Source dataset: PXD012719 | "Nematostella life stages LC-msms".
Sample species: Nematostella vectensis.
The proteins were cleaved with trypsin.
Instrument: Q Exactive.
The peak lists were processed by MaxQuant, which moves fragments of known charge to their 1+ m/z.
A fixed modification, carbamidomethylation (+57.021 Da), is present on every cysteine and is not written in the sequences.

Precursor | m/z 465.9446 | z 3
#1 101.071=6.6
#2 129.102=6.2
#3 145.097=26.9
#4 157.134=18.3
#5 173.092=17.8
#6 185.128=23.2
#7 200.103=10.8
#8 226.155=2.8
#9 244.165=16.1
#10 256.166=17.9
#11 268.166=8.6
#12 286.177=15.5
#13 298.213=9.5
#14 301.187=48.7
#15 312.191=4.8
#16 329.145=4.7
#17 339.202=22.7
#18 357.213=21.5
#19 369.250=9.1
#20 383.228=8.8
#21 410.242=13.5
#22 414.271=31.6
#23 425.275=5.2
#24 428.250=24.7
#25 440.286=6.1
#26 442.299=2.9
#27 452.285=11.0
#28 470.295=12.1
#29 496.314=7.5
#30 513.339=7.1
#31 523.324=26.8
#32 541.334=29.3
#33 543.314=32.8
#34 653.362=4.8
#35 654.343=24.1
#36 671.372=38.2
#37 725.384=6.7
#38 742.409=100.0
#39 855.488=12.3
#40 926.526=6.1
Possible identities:
#1 TALALAIAQELGPK, probability 0.99
Share of listed intensity explained: 93%
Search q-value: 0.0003
Organism: Nematostella vectensis
Order not shown by the fragments: T1-A2, P13-K14
Identified fragments: 101.071 [imm Q], 129.102 [y1-H2O], 145.097 [a2], 157.134 [internal AL-CO], 173.092 [b2], 185.128 [internal AL], 200.103 [internal AQ], 226.155 [y2-H2O], 244.165 [y2], 256.166 [internal ALA], 268.166 [b3-H2O], 286.177 [b3], 298.213 [internal LAL], 301.187 [y3], 329.145 [internal AQE], 339.202 [b4-H2O], 357.213 [b4], 369.250 [internal ALAL], 414.271 [y4], 428.250 [y8 2+], 442.299 [a5], 452.285 [b5-H2O], 470.295 [b5], 513.339 [a6], 523.324 [b6-H2O], 541.334 [b6], 543.314 [y5], 653.362 [y6-H2O], 654.343 [y6-NH3], 671.372 [y6], 725.384 [y7-NH3], 742.409 [y7], 855.488 [y8], 926.526 [y9]